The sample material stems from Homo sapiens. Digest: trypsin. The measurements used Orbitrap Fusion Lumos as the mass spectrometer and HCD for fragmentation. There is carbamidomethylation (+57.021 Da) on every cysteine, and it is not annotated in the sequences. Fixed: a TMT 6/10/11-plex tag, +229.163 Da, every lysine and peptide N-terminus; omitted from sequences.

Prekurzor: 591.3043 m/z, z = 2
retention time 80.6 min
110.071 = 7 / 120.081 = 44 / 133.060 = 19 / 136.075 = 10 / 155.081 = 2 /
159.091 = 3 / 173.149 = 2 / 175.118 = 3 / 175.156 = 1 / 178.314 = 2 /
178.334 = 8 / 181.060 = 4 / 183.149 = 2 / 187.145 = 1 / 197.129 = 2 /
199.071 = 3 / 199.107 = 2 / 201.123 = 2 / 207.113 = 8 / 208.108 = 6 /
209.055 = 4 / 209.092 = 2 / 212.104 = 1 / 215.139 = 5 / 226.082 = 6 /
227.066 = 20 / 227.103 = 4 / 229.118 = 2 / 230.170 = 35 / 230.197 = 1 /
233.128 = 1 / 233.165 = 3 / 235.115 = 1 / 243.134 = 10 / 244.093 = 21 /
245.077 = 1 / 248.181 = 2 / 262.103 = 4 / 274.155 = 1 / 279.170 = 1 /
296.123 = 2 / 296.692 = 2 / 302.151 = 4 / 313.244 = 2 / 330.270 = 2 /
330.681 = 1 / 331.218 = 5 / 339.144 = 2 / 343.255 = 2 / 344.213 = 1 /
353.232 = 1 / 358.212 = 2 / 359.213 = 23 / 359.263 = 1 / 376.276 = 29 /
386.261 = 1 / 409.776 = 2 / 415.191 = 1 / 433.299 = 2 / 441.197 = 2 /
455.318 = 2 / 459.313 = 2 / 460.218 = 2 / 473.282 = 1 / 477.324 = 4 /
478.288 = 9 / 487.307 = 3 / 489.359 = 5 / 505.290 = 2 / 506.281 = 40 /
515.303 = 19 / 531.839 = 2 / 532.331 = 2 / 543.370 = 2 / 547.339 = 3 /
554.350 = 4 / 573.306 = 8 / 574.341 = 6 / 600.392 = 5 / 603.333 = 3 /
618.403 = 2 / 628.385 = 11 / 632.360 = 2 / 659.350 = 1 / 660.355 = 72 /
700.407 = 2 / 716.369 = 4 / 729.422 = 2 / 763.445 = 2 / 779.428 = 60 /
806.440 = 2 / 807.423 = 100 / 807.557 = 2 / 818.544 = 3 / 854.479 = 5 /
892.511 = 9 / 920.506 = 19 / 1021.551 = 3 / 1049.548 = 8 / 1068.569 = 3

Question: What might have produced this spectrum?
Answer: EFPGFLEN
Confidence: 99%

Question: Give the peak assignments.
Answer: y1 at 133.060, y2 at 262.103, b1 at 359.213, b2 at 506.281, b3 at 603.333, b4 at 660.355, b5 at 807.423, b6 at 920.506, b7 at 1049.548, y2-H2O at 244.093, y2-NH3 at 245.077, a1 at 331.218, a2 at 478.288, a4 at 632.360, a5 at 779.428, a6 at 892.511, a7 at 1021.551, internal PG at 155.081, internal LE-CO at 215.139, internal LE at 243.134, internal FPG at 302.151, Imm-F at 120.081, cleaved tag at 230.170

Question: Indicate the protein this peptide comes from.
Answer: Protein S100-A10 (S100A10, P60903), residues 38 to 45.

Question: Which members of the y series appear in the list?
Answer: y1 and y2.

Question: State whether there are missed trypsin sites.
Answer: Zero.

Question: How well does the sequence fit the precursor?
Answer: The theoretical value, m/z 591.3056, yields a relative error of -2.3 ppm.